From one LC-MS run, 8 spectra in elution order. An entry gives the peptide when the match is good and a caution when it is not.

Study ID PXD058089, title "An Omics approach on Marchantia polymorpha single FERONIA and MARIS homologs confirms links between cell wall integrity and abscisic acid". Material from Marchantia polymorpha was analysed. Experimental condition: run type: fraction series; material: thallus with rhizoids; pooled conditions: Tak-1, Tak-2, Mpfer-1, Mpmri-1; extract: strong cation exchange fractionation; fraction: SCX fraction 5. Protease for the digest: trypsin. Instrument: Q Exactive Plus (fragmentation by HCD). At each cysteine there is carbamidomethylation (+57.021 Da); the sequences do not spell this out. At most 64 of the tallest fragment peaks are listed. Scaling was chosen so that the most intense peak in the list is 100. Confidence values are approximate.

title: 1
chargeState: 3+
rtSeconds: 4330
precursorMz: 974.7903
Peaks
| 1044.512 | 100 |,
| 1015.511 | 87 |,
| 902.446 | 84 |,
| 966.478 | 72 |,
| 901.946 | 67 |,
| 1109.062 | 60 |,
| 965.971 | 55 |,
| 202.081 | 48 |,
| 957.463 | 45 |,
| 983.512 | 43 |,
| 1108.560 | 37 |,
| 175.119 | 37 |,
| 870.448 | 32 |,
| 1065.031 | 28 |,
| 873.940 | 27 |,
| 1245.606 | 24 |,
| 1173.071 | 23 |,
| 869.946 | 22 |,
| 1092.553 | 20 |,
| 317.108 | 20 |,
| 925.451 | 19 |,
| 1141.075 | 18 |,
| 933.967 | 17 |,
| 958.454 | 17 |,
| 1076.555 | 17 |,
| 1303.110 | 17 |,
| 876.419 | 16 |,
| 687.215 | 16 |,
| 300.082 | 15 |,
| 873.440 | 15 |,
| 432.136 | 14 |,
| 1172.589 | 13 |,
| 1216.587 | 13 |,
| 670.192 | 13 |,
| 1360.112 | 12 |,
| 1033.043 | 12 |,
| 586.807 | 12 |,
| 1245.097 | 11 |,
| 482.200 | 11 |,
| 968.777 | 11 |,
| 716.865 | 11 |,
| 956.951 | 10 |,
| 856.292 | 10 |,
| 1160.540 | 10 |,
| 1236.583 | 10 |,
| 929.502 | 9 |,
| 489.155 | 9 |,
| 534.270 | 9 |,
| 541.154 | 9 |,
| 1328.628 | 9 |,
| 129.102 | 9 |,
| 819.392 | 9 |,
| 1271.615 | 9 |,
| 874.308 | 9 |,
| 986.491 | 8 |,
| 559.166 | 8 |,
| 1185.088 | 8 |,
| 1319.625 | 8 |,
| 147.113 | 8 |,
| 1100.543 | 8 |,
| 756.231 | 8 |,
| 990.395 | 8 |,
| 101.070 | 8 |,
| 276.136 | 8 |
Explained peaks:
175.12	y1
534.27	y4
819.39	y7
876.42	y8
1044.51	y10
1172.59	y11
586.81	y11++
1319.63	y12
716.87	y13++
873.44	y17++
901.95	y18++
965.97	y19++
1015.51	y20++
1065.03	y21++
1108.56	y22++
1173.07	y23++
1216.59	y24++
1245.10	y25++
1360.11	y27++
202.08	b2
317.11	b3
432.14	b4
489.16	b5
990.40	b10
869.95	y18-CH4SO++
933.97	y19-CH4SO++
956.95	y19-H2O++
957.46	y19-NH3++
983.51	y20-CH4SO++
1033.04	y21-CH4SO++
1076.56	y22-CH4SO++
1141.08	y23-CH4SO++
1236.58	y25-NH3++
300.08	b3-NH3
559.17	b6-NH3
687.22	b7-H2O
874.31	b9-NH3
276.14	M[+15.9949]K internal
101.07	imm Q
870.45	y18-CH4SO++ isotope
873.94	y17++ isotope
902.45	y18++ isotope
966.48	y19++ isotope
1109.06	y22++ isotope
1245.61	y25++ isotope
Candidate: SNDDGSESVVQGGGAQLM[+15.9949]KPAGGVEEMVR isolated at M+2 - 0.99

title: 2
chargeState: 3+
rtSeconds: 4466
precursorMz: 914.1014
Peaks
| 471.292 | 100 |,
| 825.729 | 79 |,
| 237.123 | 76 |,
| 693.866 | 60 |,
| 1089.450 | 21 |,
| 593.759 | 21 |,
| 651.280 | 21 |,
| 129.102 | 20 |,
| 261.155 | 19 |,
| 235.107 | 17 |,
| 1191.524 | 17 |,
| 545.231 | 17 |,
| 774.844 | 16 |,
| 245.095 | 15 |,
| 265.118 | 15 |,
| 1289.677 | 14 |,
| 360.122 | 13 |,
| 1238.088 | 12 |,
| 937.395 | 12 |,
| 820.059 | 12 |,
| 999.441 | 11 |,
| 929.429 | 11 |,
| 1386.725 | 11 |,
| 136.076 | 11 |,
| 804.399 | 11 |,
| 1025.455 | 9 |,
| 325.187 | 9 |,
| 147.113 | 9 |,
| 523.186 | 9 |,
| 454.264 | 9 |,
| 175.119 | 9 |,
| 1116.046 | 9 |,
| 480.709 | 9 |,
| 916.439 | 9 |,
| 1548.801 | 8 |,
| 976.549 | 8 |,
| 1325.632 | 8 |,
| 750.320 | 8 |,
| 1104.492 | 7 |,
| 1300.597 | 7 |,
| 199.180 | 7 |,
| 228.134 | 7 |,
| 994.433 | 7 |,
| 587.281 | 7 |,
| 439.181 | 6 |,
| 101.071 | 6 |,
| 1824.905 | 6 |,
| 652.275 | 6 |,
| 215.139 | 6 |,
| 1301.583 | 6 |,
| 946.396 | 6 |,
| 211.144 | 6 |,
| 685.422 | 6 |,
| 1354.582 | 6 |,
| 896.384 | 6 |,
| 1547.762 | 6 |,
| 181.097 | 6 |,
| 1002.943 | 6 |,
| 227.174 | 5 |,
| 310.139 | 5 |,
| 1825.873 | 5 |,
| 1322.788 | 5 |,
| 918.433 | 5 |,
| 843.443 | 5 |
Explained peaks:
147.11	y1
261.16	y2
471.29	y4
685.42	y6
976.55	y8
1289.68	y11
1386.73	y12
693.87	y12++
1824.91	y16
1116.05	y19++
1238.09	y21++
825.73	y21+++
265.12	b2
129.10	y1-H2O
454.26	y4-NH3
994.43	b8-H2O
237.12	a2
211.14	IP internal
215.14	TI internal
228.13	LN internal
245.10	PM[+15.9949] internal
310.14	PPD internal
325.19	PLN internal
360.12	PM[+15.9949]D internal
439.18	PPDE internal
523.19	YPM[+15.9949]D internal
651.28	PM[+15.9949]DYK internal
101.07	imm Q
136.08	imm Y
Candidate: TYPM[+15.9949]DYKPPDEPPSEYQTIPLNK isolated at M+1 - 0.85; another sequence or form - 0.15

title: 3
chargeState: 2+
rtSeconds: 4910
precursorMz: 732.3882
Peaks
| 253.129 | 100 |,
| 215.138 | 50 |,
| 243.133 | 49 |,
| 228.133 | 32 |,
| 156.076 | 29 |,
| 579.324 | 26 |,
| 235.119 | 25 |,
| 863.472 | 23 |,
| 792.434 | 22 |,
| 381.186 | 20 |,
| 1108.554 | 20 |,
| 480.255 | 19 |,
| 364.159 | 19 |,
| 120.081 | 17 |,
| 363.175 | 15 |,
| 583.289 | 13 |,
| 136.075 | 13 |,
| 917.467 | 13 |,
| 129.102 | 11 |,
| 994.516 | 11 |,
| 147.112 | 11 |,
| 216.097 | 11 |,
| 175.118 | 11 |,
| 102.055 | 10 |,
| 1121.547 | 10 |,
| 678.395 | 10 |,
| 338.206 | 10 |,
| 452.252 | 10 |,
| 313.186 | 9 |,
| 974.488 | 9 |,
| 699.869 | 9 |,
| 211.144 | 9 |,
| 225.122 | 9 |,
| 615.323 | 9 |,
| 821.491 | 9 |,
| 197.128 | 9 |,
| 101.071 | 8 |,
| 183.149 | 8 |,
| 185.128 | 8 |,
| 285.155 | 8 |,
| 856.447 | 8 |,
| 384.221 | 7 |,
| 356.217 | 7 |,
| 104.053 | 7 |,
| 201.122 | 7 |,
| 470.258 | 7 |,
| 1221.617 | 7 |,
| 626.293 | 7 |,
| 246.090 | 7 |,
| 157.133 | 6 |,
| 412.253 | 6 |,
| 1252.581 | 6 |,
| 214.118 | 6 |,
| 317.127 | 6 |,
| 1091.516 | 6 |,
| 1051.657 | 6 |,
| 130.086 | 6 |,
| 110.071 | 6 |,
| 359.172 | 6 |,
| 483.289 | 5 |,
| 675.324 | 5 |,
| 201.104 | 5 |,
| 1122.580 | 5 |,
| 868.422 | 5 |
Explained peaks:
156.08	y1
253.13	y2
381.19	y3
480.26	y4
579.32	y5
678.40	y6
792.43	y7
863.47	y8
994.52	y9
1108.55	y10
243.13	b2
356.22	b3
470.26	b4
235.12	y2-H2O
363.18	y3-H2O
364.16	y3-NH3
225.12	b2-H2O
338.21	b3-H2O
452.25	b4-H2O
583.29	b5-H2O
868.42	b8-NH3
102.06	a1
215.14	a2
214.12	NV internal
228.13	LN internal
246.09	NM internal
285.16	ANV internal
313.19	NVV internal
317.13	NMA internal
359.17	LNM internal
384.22	ANVV internal
412.25	NVVV internal
101.07	imm Q
104.05	imm M
110.07	imm H
Candidate: ELLNMANVVVQPH - 0.99

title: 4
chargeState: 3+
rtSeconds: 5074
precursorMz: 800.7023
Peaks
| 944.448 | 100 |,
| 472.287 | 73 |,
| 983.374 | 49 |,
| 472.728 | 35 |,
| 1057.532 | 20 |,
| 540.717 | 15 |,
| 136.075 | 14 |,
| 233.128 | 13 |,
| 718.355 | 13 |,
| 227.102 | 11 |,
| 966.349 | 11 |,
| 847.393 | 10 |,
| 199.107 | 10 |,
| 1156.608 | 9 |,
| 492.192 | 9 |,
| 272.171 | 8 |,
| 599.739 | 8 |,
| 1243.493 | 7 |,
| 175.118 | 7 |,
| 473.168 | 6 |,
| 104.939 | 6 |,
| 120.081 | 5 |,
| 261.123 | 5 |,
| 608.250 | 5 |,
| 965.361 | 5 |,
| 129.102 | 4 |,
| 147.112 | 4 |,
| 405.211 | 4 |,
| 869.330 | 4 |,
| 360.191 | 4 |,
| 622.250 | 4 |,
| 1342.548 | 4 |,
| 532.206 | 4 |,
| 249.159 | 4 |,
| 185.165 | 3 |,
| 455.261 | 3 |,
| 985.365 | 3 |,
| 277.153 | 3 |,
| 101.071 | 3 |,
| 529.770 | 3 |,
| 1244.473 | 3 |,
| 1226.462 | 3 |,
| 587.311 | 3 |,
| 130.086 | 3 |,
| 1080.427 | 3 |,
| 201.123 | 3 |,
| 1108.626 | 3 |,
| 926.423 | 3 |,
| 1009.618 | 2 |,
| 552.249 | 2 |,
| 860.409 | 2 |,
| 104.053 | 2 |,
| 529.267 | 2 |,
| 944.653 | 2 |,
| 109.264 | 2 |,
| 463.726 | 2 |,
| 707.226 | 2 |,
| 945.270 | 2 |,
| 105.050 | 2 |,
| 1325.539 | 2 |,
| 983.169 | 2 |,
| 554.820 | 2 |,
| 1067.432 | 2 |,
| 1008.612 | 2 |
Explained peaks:
175.12	y1
472.29	y4
587.31	y5
718.36	y6
847.39	y7
944.45	y8
472.73	y8++
1057.53	y9
529.27	y9++
1156.61	y10
277.15	b2
405.21	b3
552.25	b4
869.33	b7
983.37	b8
1080.43	b9
1243.49	b10
1342.55	b11
455.26	y4-NH3
463.73	y8-H2O++
622.25	b5-NH3
965.36	b8-H2O
966.35	b8-NH3
1226.46	b10-NH3
1325.54	b11-NH3
249.16	a2
199.11	PE-CO internal
201.12	SL internal
227.10	PE internal
233.13	PY-CO internal
261.12	PY internal
360.19	PYV internal
473.17	PEMD internal
101.07	imm Q
104.05	imm M
136.08	imm Y
529.77	y9++ isotope
Candidate: YLQM[+15.9949]SDDNPYVIPEMDPSLR isolated at M+1 - 0.99

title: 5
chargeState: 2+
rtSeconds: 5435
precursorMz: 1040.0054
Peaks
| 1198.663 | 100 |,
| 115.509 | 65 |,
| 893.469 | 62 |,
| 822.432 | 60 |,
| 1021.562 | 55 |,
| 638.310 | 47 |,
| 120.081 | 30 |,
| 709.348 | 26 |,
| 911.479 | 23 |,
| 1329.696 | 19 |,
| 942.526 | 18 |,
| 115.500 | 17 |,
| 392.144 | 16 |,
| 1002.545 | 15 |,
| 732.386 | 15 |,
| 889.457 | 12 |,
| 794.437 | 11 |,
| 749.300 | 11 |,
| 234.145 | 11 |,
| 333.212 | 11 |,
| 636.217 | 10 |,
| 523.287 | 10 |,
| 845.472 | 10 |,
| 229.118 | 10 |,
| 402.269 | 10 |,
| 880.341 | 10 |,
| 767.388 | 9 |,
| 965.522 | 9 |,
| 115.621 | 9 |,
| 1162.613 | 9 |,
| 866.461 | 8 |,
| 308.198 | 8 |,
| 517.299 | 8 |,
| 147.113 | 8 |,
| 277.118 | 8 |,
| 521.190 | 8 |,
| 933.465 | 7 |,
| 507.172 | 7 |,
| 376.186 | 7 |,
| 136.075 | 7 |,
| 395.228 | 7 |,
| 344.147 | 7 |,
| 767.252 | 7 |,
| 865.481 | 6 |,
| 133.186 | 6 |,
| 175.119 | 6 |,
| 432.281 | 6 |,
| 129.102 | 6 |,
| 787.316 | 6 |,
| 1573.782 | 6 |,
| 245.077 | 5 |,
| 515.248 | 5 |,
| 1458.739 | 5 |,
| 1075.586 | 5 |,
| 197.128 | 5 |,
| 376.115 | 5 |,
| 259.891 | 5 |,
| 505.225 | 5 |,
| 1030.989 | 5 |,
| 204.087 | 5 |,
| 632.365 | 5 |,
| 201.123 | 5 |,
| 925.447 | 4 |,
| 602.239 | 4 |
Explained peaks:
147.11	y1
234.15	y2
333.21	y3
432.28	y4
632.37	y6
889.46	y8
1002.55	y9
1198.66	y11
1329.70	y12
1458.74	y13
1573.78	y14
925.45	y16++
229.12	b2
376.19	b3
505.23	b4
749.30	b6
880.34	b7
129.10	y1-H2O
602.24	b5-H2O
201.12	a2
1030.99	precursor-NH3++
376.12	DEM internal
392.14	DFE internal
507.17	DFED internal
521.19	FEDE internal
120.08	imm F
Candidate: LDFEDEMPVLEQAEVVSK isolated at M+1 - 0.99

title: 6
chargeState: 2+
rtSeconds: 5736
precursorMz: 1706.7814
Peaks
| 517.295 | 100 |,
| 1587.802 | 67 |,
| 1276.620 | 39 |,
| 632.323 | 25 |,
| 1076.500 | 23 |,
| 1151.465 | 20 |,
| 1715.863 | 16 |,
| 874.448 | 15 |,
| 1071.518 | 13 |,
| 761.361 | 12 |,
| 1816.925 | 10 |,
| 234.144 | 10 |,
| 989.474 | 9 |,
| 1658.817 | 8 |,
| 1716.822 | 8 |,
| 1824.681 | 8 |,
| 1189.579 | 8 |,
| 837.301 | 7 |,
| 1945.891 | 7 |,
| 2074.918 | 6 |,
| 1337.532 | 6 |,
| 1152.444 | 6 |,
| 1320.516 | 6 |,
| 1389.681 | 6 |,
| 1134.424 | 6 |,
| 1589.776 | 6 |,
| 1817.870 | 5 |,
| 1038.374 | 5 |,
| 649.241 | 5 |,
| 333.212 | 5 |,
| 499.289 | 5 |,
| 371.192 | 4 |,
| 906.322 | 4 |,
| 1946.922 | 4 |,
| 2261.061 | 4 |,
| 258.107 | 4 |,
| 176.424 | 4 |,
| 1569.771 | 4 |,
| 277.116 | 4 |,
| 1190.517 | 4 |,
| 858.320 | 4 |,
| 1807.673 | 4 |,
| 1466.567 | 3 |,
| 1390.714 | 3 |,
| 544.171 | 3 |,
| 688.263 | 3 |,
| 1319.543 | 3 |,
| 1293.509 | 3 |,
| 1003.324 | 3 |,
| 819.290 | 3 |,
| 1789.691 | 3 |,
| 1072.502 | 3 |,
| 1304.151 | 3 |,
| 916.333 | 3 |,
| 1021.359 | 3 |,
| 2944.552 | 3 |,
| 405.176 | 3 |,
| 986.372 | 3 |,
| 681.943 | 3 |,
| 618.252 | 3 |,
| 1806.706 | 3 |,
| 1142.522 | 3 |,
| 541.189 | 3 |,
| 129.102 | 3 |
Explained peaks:
234.14	y2
333.21	y3
517.30	y5
632.32	y6
761.36	y7
874.45	y8
989.47	y9
1076.50	y10
1189.58	y11
1276.62	y12
1389.68	y13
1587.80	y15
1658.82	y16
1715.86	y17
1816.93	y18
2261.06	y21
277.12	b2
405.18	b3
649.24	b5
837.30	b7
1038.37	b9
1151.47	b10
1337.53	b11
1466.57	b12
129.10	y1-H2O
499.29	y5-H2O
1569.77	y15-H2O
688.26	b6-H2O
819.29	b7-H2O
906.32	b8-H2O
1021.36	b9-NH3
1134.42	b10-NH3
1319.54	b11-H2O
1320.52	b11-NH3
1806.71	b16-H2O
1807.67	b16-NH3
258.11	EQ internal
371.19	PSVS internal
Candidate: FEQEDGMSNLWEETGAPTISLSDLEDPSVSK isolated at M+1 - 0.99

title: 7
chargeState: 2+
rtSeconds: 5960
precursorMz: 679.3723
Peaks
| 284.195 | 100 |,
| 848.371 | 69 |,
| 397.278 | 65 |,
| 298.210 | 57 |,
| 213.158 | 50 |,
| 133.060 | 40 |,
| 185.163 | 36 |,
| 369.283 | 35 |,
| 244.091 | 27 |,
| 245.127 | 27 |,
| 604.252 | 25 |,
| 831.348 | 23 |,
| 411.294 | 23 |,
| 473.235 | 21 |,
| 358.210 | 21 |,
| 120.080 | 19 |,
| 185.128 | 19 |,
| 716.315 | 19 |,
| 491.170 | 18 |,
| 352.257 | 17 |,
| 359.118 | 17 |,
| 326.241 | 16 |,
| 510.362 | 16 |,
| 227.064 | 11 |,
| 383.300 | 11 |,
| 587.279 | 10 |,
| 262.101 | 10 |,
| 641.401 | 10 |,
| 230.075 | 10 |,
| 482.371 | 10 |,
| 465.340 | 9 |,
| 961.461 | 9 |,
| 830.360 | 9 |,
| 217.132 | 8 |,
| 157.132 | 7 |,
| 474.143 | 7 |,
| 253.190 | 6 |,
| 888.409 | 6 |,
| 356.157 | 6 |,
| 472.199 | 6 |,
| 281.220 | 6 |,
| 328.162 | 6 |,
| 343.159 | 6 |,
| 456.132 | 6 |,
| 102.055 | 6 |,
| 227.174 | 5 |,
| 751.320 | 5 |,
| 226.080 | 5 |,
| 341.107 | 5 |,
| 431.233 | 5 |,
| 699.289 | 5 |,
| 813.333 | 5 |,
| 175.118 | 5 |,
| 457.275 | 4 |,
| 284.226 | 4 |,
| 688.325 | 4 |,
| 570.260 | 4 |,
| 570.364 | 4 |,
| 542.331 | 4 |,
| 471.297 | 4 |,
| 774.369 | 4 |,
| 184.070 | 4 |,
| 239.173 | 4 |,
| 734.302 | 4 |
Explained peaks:
133.06	y1
262.10	y2
491.17	y4
604.25	y5
751.32	y6
848.37	y7
961.46	y8
213.16	b2
284.20	b3
397.28	b4
510.36	b5
244.09	y2-H2O
359.12	y3-NH3
474.14	y4-NH3
830.36	y7-H2O
831.35	y7-NH3
185.16	a2
369.28	a4
157.13	LA-CO internal
185.13	LA internal
217.13	PF-CO internal
227.17	LL internal
230.08	N[+0.9840]N internal
245.13	PF internal
298.21	LAL internal
343.16	LN[+0.9840]N internal
358.21	LPF internal
411.29	LALL internal
471.30	LLPF internal
472.20	LN[+0.9840]NE internal
473.24	PFLN[+0.9840] internal
587.28	PFLN[+0.9840]N internal
716.32	PFLN[+0.9840]NE internal
102.06	imm E
120.08	imm F
Candidate: VLALLPFLN[+0.9840]NEN - 0.65; VLALLPFLNN[+0.9840]EN - 0.30
Localization is not certain.

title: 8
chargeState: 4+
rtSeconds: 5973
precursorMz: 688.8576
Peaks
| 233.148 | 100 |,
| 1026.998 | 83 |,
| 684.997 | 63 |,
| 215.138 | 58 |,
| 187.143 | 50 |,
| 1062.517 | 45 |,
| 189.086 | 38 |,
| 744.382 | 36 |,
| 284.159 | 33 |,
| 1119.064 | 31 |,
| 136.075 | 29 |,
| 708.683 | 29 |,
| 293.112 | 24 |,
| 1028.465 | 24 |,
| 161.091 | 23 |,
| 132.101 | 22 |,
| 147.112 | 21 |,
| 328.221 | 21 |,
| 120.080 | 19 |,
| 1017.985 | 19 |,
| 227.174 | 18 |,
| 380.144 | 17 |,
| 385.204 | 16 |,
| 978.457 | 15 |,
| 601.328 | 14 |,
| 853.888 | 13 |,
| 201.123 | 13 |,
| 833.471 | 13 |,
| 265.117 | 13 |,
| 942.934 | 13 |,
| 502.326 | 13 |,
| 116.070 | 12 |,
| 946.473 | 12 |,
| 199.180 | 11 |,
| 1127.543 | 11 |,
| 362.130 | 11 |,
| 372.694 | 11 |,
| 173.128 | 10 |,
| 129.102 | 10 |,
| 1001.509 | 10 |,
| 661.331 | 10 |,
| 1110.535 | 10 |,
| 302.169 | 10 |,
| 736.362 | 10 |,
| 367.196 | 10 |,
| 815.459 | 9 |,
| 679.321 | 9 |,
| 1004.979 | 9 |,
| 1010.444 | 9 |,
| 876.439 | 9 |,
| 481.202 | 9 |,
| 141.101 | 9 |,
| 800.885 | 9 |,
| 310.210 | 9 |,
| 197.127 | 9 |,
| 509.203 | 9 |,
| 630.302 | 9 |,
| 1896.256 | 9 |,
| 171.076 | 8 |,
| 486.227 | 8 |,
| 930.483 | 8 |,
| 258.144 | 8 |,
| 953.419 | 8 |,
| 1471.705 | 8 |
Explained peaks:
147.11	y1
744.38	y7
372.69	y7++
930.48	y9
1001.51	y10
942.93	y18++
978.46	y19++
1027.00	y20++
1062.52	y21++
1119.06	y22++
189.09	b2
302.17	b3
129.10	y1-H2O
258.14	y5-H2O++
630.30	y6-NH3
1017.99	y20-H2O++
1110.54	y22-NH3++
171.08	b2-H2O
284.16	b3-H2O
385.20	b4-H2O
161.09	a2
310.21	ITL-H2O internal
328.22	ITL internal
120.08	imm F
Candidate: TSITLLAPADAVLTAFQASVPNADTVK + a calcium ion in place of two protons (+37.947 Da) (site open) - 0.40; another sequence or form - 0.60